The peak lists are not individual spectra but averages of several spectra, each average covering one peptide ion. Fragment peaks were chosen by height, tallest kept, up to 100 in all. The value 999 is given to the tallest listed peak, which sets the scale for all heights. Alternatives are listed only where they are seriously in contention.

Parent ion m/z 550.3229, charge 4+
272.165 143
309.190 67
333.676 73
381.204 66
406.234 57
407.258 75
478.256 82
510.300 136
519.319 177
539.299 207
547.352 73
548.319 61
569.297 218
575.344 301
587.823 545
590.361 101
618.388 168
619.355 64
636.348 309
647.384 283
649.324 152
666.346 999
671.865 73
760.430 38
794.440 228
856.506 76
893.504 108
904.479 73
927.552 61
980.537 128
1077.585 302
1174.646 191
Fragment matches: y2 +PR 272.17; y5 +PAE 569.30; y6 +P 666.35; y6++ 333.68; y7 +K 794.44; y8 +V 893.50; y9 +S 980.54; y10 +P 1077.59; y10++ 539.30; y11 +P 1174.65; y11++ 587.82; y12++ +P 636.35; y13++ +A 671.87; b4 407.26; b6 +PA 575.34; b9 +APL 856.51; b10 +A 927.55; y6-NH3 649.32; a6 547.35; internal PPSV 381.20; internal PPPSV 478.26
Peptide: PLVPPAAPLAPPPSVKPPAEPR
P(correct): 0.99
PTMs: none
Monoisotopic mass: 2197.2623 Da
Cleavages seen: 12 of 21

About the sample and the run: Organism: Zea mays. Fragmentation | CID.